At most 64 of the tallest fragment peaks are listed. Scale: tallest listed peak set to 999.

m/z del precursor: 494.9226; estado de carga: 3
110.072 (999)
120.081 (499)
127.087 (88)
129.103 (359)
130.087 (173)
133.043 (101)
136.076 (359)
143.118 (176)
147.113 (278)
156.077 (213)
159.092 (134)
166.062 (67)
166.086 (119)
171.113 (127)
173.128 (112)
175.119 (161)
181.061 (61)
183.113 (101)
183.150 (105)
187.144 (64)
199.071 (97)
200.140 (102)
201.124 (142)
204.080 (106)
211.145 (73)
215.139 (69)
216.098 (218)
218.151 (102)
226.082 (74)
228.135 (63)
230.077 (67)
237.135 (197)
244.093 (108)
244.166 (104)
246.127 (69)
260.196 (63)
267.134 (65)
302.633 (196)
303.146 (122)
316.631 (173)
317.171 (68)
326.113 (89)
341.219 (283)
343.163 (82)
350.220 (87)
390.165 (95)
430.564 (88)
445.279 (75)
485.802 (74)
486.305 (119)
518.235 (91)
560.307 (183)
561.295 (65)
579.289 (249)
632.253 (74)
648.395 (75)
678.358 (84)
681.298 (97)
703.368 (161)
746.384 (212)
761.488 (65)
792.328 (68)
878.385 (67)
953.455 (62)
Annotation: 110.072 -> Imm-H | 120.081 -> Imm-F | 166.086 -> y(1) | 316.631 -> b(6) 2+ | 390.165 -> b(7) 2+ | 632.253 -> b(6) | 878.385 -> b(8)
Shortlist:
- HGDQGHFVKPTIF 35%
Neutral mass: 1481.746 Da

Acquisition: Cleavage enzyme: trypsin. The technique used to fragment the peptides was HCD.